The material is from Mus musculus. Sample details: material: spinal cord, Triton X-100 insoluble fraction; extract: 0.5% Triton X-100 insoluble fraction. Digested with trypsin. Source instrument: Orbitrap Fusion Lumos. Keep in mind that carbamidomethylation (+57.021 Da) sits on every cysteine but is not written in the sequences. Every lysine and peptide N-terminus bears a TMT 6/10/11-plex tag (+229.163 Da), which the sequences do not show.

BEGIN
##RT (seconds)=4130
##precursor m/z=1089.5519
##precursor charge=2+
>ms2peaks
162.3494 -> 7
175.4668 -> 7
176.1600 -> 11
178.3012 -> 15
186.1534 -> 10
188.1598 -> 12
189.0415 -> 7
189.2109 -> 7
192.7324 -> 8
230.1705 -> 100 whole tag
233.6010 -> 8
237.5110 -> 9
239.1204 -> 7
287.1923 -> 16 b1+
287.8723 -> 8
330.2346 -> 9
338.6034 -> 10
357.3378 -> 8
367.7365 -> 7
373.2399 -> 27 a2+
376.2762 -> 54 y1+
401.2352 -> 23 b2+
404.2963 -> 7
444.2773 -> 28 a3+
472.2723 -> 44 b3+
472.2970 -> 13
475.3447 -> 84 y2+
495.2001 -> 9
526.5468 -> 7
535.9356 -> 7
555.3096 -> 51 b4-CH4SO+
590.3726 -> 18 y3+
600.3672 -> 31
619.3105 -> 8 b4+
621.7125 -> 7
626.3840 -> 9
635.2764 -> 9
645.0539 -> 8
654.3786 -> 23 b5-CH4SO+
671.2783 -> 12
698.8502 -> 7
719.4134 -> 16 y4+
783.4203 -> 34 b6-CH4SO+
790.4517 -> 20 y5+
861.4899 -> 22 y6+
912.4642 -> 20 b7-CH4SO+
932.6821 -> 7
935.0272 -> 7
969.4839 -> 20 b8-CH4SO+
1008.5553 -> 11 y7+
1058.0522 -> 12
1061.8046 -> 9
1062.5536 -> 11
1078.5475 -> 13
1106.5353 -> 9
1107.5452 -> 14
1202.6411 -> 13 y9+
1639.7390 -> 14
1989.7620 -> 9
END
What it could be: {"GNAM(+15.99)VEEGHFAAEDVK": 0.99}
PTMs: oxidation on M4
Chemical formula: C88[13C]8H150N22[15N]2O31S
Monoisotopic mass: 2177.0829 Da
Intensity explained: 62%
Measured neutral mass: 2177.089 Da
Order not shown by the fragments: V5-E7, G8-H9